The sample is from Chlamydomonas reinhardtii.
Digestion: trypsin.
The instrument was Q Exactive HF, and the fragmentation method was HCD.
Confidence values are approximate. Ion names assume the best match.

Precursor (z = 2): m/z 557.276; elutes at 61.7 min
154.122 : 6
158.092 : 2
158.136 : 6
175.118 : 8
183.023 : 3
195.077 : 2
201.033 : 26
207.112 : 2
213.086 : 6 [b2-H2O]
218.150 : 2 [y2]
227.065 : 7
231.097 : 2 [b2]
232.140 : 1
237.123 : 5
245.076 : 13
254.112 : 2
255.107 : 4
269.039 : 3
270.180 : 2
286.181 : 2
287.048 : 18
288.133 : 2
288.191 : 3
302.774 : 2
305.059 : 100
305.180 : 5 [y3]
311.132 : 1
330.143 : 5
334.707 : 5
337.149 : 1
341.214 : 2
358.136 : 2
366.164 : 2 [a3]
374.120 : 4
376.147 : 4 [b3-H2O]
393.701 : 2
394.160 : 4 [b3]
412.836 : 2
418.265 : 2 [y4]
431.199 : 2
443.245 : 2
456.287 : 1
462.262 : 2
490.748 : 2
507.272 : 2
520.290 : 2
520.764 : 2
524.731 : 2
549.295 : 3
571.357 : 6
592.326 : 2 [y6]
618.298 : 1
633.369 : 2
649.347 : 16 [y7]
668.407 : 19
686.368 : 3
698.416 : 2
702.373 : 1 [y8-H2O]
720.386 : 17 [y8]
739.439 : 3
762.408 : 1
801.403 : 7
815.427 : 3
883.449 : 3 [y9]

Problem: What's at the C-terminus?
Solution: K (lysine).

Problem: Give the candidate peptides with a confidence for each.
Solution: {"[Acetyl]-STYAGSSLSAK": "99%"}

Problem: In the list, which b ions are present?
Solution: b2 and b3.

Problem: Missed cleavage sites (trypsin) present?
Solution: None present.

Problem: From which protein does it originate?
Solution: Uncharacterized protein (CHLRE_16g688800v5, A8JBA3), residues 2 to 12.

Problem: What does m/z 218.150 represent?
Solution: The signal at m/z 218.150 is annotated y2: the last 2 residues (AK), charge 1+.